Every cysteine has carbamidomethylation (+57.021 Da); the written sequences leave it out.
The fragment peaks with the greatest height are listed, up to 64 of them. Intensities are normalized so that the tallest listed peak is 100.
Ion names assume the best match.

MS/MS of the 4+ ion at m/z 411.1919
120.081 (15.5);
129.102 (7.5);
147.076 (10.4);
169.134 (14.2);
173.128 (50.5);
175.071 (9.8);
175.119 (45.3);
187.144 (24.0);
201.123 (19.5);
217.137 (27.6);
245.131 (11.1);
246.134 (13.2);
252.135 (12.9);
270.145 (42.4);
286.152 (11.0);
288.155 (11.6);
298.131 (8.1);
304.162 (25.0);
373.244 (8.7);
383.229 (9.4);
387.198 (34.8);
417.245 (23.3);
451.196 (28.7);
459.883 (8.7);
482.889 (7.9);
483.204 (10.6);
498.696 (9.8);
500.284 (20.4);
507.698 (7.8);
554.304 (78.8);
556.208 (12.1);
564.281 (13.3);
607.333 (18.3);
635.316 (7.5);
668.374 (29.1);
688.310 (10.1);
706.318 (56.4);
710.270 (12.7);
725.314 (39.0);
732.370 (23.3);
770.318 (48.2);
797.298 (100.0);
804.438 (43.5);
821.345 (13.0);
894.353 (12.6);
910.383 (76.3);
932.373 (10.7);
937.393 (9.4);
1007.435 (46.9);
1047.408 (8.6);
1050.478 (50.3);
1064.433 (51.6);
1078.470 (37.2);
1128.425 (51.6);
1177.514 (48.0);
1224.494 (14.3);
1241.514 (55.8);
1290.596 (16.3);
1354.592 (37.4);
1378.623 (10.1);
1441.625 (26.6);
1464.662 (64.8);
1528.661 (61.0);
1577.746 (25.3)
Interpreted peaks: y1+ +R = 175.119, y2+ +E = 304.162, y3+ +M[+15.9949] = 451.196, y4+ +I = 564.281, y5+ +A = 635.316, y6+ +P = 732.370, y8++ +ED[+37.9469] = 507.698, y9+ +N = 1128.425, y10+ +L = 1241.514, y11+ +L = 1354.592, y12+ +S = 1441.625, y13+ +S = 1528.661, b2+ +LS = 201.123, b3+ +S = 288.155, b8+ = 910.383, b9+ +P = 1007.435, b10+ +A = 1078.470, y2-H2O+ = 286.152, y3-CH4SO+ = 387.198, y4-CH4SO+ = 500.284, y6-CH4SO+ = 668.374, y7-CH4SO+ = 821.345, y8-H2O++ = 498.696, y9-CH4SO+ = 1064.433, y9-NH3++ = 556.208, y10-CH4SO+ = 1177.514, y10-NH3+ = 1224.494, y11-CH4SO+ = 1290.596, y13-CH4SO+ = 1464.662, b3-H2O+ = 270.145, b4-H2O+ = 383.229, a2+ = 173.128, a10+ = 1050.478, internal SS-CO = 147.076, internal SS = 175.071
Candidate sequences:
#1 LSSLLNEDPAIM[+15.9949]ER, carrying a calcium ion in place of two protons (+37.947 Da) at an undetermined site [0.90]
Neutral mass: 1640.738 Da

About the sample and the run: Species: Arabidopsis thaliana. Roots labeled with 150 µM biotin for 1 h; streptavidin bead enrichment of biotinylated proteins, SDS-PAGE in-gel trypsin digest, C18 StageTip cleanup; nanoLC-MS/MS on Q Exactive HF, DDA top10 HCD. Experimental condition: strain: Col-0; material: root; treatment: biotin 150 µM, 1 h; extract: streptavidin pull-down of biotinylated proteins. Proteolytic enzyme: trypsin. Mass spectrometer used: Q Exactive HF. The peak lists were processed by MaxQuant, which moves fragments of known charge to their 1+ m/z.